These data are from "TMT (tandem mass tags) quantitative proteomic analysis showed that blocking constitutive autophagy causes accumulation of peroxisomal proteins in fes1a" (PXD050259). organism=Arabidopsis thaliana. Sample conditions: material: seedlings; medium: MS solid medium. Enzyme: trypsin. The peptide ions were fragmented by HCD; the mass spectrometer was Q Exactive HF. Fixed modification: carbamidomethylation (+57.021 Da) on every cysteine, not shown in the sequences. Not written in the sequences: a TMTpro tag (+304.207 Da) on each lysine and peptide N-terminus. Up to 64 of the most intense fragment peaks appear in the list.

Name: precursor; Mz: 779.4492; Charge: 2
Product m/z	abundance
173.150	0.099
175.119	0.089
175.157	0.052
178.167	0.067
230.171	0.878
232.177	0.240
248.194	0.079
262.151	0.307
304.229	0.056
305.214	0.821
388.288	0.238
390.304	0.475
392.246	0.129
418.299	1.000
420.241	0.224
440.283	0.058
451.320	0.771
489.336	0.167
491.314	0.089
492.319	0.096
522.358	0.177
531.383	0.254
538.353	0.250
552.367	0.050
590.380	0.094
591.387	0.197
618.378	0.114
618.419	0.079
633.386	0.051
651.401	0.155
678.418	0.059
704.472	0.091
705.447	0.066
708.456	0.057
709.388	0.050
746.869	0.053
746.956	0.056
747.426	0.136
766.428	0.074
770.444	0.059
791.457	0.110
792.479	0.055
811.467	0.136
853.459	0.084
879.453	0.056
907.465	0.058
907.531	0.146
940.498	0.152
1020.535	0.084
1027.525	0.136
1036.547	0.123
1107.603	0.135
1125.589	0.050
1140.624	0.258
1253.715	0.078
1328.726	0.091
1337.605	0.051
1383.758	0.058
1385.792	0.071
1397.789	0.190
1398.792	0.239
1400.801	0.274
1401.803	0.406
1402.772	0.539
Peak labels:
418.299: b1
305.214: whole tag
451.320: y1
390.304: a1
531.383: b2
522.358: y2
651.401: y3
940.498: y6
1027.525: y7
1036.547: b7
853.459: y5
618.419: b3
766.428: y4
705.447: b4
770.444: parent-H2O++
792.479: b5
633.386: y3-H2O
Suggested sequence: LLSSSDEAK (99%)
Molecular formula: C55[13C]14H118N12[15N]4O23
Mass error: -4.4 ppm
Explained intensity: 39%
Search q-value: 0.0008
Protein's organism: Arabidopsis thaliana
Order not fixed by the main ion series: none